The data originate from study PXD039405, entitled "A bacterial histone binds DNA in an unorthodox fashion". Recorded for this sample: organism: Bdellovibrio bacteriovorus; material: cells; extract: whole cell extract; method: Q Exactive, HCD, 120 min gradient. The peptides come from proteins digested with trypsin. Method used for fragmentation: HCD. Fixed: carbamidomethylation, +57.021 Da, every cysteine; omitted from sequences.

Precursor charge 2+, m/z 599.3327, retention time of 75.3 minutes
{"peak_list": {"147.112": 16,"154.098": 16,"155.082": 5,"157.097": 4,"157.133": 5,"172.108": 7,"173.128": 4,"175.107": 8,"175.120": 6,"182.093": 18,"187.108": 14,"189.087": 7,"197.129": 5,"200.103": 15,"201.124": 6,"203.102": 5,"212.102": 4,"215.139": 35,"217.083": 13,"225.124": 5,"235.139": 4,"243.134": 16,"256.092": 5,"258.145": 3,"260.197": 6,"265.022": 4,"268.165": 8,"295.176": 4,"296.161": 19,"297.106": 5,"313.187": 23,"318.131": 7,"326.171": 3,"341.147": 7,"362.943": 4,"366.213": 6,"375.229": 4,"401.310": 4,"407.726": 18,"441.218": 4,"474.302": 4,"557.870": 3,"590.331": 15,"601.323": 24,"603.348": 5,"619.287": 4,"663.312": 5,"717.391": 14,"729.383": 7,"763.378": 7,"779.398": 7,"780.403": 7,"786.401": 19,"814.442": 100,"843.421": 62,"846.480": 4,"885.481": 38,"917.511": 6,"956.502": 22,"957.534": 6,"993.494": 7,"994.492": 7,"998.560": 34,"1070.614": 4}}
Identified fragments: 175.12 = y1 +R, 375.23 = y3 +SL, 474.30 = y4 +V, 603.35 = y5 +E, 717.39 = y6 +N, 814.44 = y7 +P, 407.73 = y7(2+), 885.48 = y8 +A, 998.56 = y9 +L, 200.10 = b2 +QA, 313.19 = b3 +L, 182.09 = b2-H2O, 295.18 = b3-H2O, 296.16 = b3-NH3, 366.21 = b4-H2O, 172.11 = a2, 590.33 = prec-H2O(2+), 173.13 = int SL-CO, 187.11 = int VS, 201.12 = int SL, 212.10 = int PN, 341.15 = int PNE
Proposed peptide: QALAPNEVSLR, very high, 99%
PTMs: none
Molecular formula: C51H88N16O17
Intensity explained: 48%
Bond coverage: 8 of 10
Protein: DNA 3'-5' helicase (B9G79_12210, A0A1Z3N9X7)
Species: Bdellovibrio bacteriovorus
Residues whose order the peaks leave open: Q1-A2, S9-L10
Looks chimeric with: ELLGGGAPEVEK/2 at m/z 599.82, with 147.11 = y1, 243.13 = b2, 601.32 = y5, 729.38 = y7, 786.40 = y8, 843.42 = y9, 956.50 = y10